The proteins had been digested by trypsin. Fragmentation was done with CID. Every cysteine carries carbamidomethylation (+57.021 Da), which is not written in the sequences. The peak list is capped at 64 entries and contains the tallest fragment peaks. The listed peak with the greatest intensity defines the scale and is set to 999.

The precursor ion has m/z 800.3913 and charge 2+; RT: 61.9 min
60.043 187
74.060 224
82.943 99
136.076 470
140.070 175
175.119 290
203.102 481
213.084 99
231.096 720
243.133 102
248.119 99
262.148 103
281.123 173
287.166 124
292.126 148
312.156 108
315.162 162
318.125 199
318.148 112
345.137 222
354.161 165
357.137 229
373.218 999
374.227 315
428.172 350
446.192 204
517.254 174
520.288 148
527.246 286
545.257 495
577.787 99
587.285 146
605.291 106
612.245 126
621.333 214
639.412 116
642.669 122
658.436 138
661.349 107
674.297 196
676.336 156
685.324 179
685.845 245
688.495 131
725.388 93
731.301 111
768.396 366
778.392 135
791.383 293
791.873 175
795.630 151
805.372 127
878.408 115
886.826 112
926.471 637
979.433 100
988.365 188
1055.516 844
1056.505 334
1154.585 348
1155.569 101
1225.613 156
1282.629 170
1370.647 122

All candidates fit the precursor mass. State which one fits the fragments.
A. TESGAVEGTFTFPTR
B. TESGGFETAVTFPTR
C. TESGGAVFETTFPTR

Option A, TESGAVEGTFTFPTR.

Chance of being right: 99%
Ion assignments: 74.060 a1; 175.119 y1; 203.102 a2; 213.084 b2-H2O; 231.096 b2; 318.125 b3; 345.137 internal-ESGA; 357.137 b4-H2O; 373.218 y3; 428.172 b5-H2O; 446.192 b5; 520.288 y4; 527.246 b6-H2O; 545.257 b6; 577.787 y10 2+; 621.333 y5; 674.297 b7; 676.336 y13-H2O 2+; 768.396 y6; 791.383 parent-H2O 2+; 791.873 parent-NH3 2+; 926.471 y8; 979.433 b10; 1055.516 y9; 1154.585 y10; 1225.613 y11; 1282.629 y12